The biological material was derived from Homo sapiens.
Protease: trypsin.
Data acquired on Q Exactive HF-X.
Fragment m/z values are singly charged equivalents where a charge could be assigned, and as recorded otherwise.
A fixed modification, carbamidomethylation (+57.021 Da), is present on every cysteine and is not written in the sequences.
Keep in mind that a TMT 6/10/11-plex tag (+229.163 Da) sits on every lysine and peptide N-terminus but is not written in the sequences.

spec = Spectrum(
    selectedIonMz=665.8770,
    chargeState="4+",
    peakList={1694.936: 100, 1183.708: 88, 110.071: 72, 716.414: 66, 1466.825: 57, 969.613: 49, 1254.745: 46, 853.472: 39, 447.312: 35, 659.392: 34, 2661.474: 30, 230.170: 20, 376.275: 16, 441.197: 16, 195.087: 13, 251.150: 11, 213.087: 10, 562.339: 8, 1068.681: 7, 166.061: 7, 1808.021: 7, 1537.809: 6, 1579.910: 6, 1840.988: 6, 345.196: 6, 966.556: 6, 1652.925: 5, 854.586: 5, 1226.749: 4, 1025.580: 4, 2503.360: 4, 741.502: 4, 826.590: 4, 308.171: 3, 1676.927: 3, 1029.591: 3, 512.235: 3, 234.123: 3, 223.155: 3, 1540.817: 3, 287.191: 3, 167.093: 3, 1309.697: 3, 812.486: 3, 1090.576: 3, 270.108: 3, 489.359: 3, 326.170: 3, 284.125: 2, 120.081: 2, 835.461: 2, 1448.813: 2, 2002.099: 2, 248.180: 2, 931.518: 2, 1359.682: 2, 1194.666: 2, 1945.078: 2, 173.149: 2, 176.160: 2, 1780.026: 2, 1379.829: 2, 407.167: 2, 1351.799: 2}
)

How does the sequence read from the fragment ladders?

The precursor at m/z 665.8770, charge 4+, has a neutral mass of 2659.479 Da.

y-ion ladder, read starting at the C-terminus, from H2O plus a proton (19.018):
y1 376.275: +357.257 = K(+229.16)
y2 447.312: +71.037 = A
y3 562.339: +115.027 = D
y4 659.392: +97.053 = P
y5 716.414: +57.022 = G
y6 853.472: +137.058 = H
y7 966.556: +113.084 = L/I
y9 1194.666: +228.110 = a gap (could be D + L/I, or E + V, or M + P, in either order)
y10 1309.697: +115.031 = D
The whole peptide (MH+) lies 1350.79 above the last y ion, matching residues not identified by this step

b series, reading in from the N-terminus, initial value a proton (1.007):
b1 287.191: +286.184 = G with the terminal +229.16
b3 741.502: +454.311 = a gap (could be K(+229.16) + P, in either order)
b4 854.586: +113.084 = L/I
b5 969.613: +115.027 = D
b6 1068.681: +99.068 = V
b7 1183.708: +115.027 = D
b8 1254.745: +71.037 = A
b9 1351.799: +97.054 = P
b10 1466.825: +115.026 = D
b11 1579.910: +113.085 = L/I
b12 1694.936: +115.026 = D
b13 1808.021: +113.085 = L/I
b14 1945.078: +137.057 = H
b15 2002.099: +57.021 = G

So far the sequence reads G<454.311>LDVDAPDLDLHGPDAK, with masses in place of the unread parts. I and L are not distinguished.

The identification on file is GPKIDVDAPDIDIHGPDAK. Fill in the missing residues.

Gap 454.311 -> PK[TMT6plex] (454.311)
The peptide's calculated mass is 2659.479 Da.

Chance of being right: 99%
Annotated peaks:
  376.275 y1
  447.312 y2
  562.339 y3
  659.392 y4
  716.414 y5
  853.472 y6
  966.556 y7
  1194.666 y9
  1309.697 y10
  287.191 b1
  741.502 b3
  854.586 b4
  969.613 b5
  1068.681 b6
  1183.708 b7
  1254.745 b8
  1351.799 b9
  1466.825 b10
  1579.910 b11
  1694.936 b12
  1808.021 b13
  1945.078 b14
  2002.099 b15
  835.461 y6-H2O
  1448.813 b10-H2O
  1676.927 b12-H2O
  826.590 a4
  1226.749 a8
  1780.026 a13
  167.093 int(HG-CO)
  195.087 int(HG)
  213.087 int(PD)
  223.155 int(IH-CO)
  251.150 int(IH)
  270.108 int(GPD)
  284.125 int(DAP)
  308.171 int(IHG)
  326.170 int(PDI)
  407.167 int(HGPD)
  441.197 int(PDID)
  110.071 Imm-H
  230.170 intact tag